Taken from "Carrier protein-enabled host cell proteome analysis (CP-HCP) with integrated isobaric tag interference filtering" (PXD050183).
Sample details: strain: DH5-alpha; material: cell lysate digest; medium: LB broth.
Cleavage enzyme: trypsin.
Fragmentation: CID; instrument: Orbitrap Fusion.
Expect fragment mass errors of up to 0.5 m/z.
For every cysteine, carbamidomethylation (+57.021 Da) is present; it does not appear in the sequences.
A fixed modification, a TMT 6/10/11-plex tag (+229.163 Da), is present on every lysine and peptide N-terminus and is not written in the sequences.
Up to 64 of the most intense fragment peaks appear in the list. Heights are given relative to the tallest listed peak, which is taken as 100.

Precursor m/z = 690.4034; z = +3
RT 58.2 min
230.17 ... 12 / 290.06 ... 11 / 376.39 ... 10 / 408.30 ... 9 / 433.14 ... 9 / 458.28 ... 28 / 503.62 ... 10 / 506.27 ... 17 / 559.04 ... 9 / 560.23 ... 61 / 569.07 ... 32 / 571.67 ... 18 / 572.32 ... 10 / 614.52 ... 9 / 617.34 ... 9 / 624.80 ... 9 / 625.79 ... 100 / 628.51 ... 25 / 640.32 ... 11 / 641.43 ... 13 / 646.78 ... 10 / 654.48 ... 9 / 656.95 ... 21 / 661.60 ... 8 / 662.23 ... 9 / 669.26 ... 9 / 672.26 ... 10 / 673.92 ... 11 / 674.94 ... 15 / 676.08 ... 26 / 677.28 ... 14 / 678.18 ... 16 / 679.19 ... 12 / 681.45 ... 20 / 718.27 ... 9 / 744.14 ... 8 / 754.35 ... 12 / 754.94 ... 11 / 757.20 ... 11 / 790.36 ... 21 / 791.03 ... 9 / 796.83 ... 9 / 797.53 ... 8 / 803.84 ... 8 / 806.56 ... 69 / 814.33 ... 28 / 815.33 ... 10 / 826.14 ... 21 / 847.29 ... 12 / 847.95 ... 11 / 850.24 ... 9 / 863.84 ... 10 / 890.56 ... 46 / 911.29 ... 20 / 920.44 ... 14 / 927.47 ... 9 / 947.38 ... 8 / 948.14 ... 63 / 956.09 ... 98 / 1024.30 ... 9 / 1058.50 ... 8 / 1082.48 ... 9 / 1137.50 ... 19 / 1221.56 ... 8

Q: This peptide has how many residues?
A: 15 residues.

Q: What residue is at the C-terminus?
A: Arginine (R).

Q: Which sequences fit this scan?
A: LDKPVMLGGPLAEDR (confidence 0.99)

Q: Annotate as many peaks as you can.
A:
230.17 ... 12 none / 290.06 ... 11 y2 / 376.39 ... 10 none / 408.30 ... 9 none / 433.14 ... 9 none / 458.28 ... 28 b2 / 503.62 ... 10 none / 506.27 ... 17 b5++ / 559.04 ... 9 none / 560.23 ... 61 none / 569.07 ... 32 none / 571.67 ... 18 none / 572.32 ... 10 none / 614.52 ... 9 none / 617.34 ... 9 none / 624.80 ... 9 none / 625.79 ... 100 none / 628.51 ... 25 none / 640.32 ... 11 none / 641.43 ... 13 none / 646.78 ... 10 none / 654.48 ... 9 none / 656.95 ... 21 b8++ / 661.60 ... 8 none / 662.23 ... 9 none / 669.26 ... 9 none / 672.26 ... 10 none / 673.92 ... 11 none / 674.94 ... 15 none / 676.08 ... 26 none / 677.28 ... 14 none / 678.18 ... 16 none / 679.19 ... 12 none / 681.45 ... 20 none / 718.27 ... 9 none / 744.14 ... 8 none / 754.35 ... 12 none / 754.94 ... 11 none / 757.20 ... 11 y7 / 790.36 ... 21 b11++ / 791.03 ... 9 none / 796.83 ... 9 none / 797.53 ... 8 none / 803.84 ... 8 none / 806.56 ... 69 y13++ / 814.33 ... 28 y8 / 815.33 ... 10 y8 M+1 / 826.14 ... 21 b12++ / 847.29 ... 12 none / 847.95 ... 11 none / 850.24 ... 9 none / 863.84 ... 10 y14++ / 890.56 ... 46 b13++ / 911.29 ... 20 none / 920.44 ... 14 none / 927.47 ... 9 y9 / 947.38 ... 8 none / 948.14 ... 63 b14++ / 956.09 ... 98 none / 1024.30 ... 9 none / 1058.50 ... 8 y10 / 1082.48 ... 9 none / 1137.50 ... 19 none / 1221.56 ... 8 none

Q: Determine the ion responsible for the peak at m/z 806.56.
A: That's y13++ at m/z 806.56, in other words the last 13 residues (KPVMLGGPLAEDR), charge 2+.